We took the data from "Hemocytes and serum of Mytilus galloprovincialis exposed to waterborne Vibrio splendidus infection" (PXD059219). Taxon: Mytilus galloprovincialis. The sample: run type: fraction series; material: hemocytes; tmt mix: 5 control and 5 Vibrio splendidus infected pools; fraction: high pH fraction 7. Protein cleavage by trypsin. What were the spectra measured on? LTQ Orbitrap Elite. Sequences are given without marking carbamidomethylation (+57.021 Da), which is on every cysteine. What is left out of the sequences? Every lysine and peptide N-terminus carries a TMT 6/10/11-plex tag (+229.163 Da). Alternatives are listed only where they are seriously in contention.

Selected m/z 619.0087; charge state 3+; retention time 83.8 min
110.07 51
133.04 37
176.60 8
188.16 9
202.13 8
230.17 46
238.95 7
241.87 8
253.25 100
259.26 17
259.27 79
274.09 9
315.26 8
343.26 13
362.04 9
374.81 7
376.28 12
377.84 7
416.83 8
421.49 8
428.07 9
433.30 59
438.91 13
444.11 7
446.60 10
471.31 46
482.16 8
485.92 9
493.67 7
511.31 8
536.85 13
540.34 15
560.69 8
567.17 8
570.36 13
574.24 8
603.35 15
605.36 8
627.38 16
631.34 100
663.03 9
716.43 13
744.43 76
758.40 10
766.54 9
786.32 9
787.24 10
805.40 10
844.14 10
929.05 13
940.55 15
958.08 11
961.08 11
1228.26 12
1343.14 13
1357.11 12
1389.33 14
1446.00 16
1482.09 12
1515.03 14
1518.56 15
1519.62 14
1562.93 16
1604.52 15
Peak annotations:
376.28 y1 +K
433.30 y2 +G
570.36 y3 +H
627.38 y4 +G
343.26 b1 +I
471.31 b2 +Q
631.34 b3 +C
744.43 b4 +L
940.55 b6 +PV
315.26 a1
603.35 a3
716.43 a4
110.07 immonium H
133.04 immonium C(cam)
230.17 intact tag
Putative peptide: IQCLPVCQGHGK, tentative, 50%; LQCIPVCQGHGK, tentative, 50%
The I/L forms fit the peaks equally well.